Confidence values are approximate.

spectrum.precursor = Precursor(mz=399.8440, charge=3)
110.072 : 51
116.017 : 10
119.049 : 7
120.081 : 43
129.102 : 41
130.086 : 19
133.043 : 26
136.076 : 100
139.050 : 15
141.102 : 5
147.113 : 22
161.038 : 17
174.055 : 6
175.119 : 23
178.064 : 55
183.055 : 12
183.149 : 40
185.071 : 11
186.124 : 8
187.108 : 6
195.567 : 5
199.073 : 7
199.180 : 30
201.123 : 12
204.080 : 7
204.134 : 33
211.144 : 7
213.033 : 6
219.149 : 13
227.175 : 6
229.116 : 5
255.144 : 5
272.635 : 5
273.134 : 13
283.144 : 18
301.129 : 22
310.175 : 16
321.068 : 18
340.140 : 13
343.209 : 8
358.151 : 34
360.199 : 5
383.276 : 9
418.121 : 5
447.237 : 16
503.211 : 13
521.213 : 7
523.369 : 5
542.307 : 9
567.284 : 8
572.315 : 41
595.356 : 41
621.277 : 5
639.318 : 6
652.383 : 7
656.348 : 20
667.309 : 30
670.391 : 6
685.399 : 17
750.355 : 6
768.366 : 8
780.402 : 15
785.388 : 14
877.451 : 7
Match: C[Carbamidomethyl]C[Carbamidomethyl]PIGYHYK
Confidence: firm
PTMs: carbamidomethylation on C1 and carbamidomethylation on C2 | Share of listed intensity explained: 34% | Residues whose order the peaks leave open: I4-Y6
Annotated peaks:
y(1)+: 147.11
y(2)+: 310.18
y(3)+: 447.24
y(6)+: 780.40
y(7)+: 877.45
b(2)+: 321.07
b(3)+: 418.12
y(1)-H2O+: 129.10
y(1)-NH3+: 130.09
a(1)+: 133.04
internal GYH: 358.15
internal GYHY: 521.21
imm. H: 110.07
imm. Y: 136.08

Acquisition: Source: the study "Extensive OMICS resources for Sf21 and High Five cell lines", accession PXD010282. The study covers Spodoptera frugiperda and Trichoplusia ni. The sample: strain: Sf21; material: cells; extract: tryptic peptides, high pH reversed-phase prefractionated; method: MaxQuant Andromeda peak list, HCD FTMS. Enzyme: trypsin. Fragment m/z values are singly charged equivalents where a charge could be assigned, and as recorded otherwise.